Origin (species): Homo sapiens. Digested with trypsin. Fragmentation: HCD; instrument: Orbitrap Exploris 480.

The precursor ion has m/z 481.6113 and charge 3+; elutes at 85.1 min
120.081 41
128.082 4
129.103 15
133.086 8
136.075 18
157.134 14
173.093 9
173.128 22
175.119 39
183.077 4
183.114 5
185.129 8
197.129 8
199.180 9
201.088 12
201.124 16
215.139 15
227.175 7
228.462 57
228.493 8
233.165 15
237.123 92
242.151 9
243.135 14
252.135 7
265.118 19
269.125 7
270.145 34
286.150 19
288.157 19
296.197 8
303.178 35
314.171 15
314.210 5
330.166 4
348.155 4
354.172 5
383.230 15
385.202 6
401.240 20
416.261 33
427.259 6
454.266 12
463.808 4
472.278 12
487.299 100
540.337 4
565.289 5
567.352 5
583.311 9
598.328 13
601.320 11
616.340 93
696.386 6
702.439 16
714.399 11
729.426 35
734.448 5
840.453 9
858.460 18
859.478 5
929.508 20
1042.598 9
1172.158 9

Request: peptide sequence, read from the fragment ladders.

The 3+ precursor ion, m/z 481.6113, has neutral mass 1441.812 Da.

Beginning at water plus a proton (19.018), read the y ions from the C-terminus:
y1 175.119: +156.101 = R
y2 303.178: +128.059 = Q
y3 416.261: +113.083 = L/I
y4 487.299: +71.038 = A
y5 616.340: +129.041 = E
y6 729.426: +113.086 = L/I
y7 858.460: +129.034 = E
y8 929.508: +71.048 = A
y9 1042.598: +113.090 = L/I
From the final y ion to the whole peptide (MH+): 400.22 = a gap of unknown composition

Starting from a proton (1.007), the b series reads from the N-terminus:
b2 201.124: +200.117 = possibly L/I + S, or T + V
b3 288.157: +87.033 = S
b4 401.240: +113.083 = L/I
b(n) 714.399: +313.159 = a gap of unknown composition

These steps get as far as <200.117>SLLAELEALQR, leaving the gaps open. Leu and Ile weigh the same, so both are written L.

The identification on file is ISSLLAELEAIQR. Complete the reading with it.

Gap 200.117 -> IS (200.116)
Whole peptide: calculated 1441.814 Da, measured 1441.812.

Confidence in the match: 99%
Identified fragments:
int(LA-CO) 157.134
int(AE-CO) 173.093
a2 173.128
y1 175.119
int(AE-H2O) 183.077
b2-H2O 183.114
int(LA) 185.129
int(LL-CO) 199.180
int(AE) 201.088
b2 201.124
int(EL-CO) 215.139
int(LL) 227.175
int(IQ) 242.151
int(EL) 243.135
b3-H2O 270.145
y2-NH3 286.150
b3 288.157
int(SLL-H2O) 296.197
y2 303.178
int(LAE) 314.171
int(SLL) 314.210
b4-H2O 383.230
b4 401.240
y3 416.261
y4 487.299
b6-H2O 567.352
y5-H2O 598.328
y5 616.340
b7-H2O 696.386
b7 714.399
y6 729.426
y7-H2O 840.453
y7 858.460
y8 929.508
y9 1042.598